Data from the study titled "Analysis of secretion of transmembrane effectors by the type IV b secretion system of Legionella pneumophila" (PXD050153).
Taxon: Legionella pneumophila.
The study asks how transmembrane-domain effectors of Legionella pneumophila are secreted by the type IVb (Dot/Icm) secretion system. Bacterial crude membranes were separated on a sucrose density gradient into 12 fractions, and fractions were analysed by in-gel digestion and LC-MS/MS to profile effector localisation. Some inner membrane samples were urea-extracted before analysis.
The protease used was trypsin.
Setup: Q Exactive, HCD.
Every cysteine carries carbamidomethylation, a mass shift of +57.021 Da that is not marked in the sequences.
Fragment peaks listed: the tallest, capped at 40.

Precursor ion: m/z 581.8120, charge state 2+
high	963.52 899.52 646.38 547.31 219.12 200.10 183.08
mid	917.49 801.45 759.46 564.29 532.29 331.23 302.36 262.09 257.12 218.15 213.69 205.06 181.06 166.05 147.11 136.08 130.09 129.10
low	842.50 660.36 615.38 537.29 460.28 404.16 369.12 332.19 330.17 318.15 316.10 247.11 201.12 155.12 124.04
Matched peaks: 147.11 y1+ +K | 218.15 y2+ +A | 331.23 y3+ +L | 460.28 y4+ +E | 547.31 y5+ +S | 646.38 y6+ +V | 759.46 y7+ +I | 963.52 y9+ +GM(ox) | 200.10 b2+ +AQ | 257.12 b3+ +G | 404.16 b4+ +M(ox) | 129.10 y1-H2O+ | 130.09 y1-NH3+ | 201.12 y2-NH3+ | 842.50 y8-CH4SO+ | 899.52 y9-CH4SO+ | 537.29 y10-H2O++ | 183.08 b2-NH3+ | 205.06 internal-GM(ox) | 318.15 internal-GM(ox)I | 330.17 internal-SEL
Best hit: AQGM(ox)IVSELAK 99%
Elemental formula: C49H87N13O17S | Monoisotopic mass: 1161.6064 Da | Precursor error: +2.7 ppm | Taxon: Legionella pneumophila | Neutral mass: 1161.609 Da | Specificity: one end was not made by the enzyme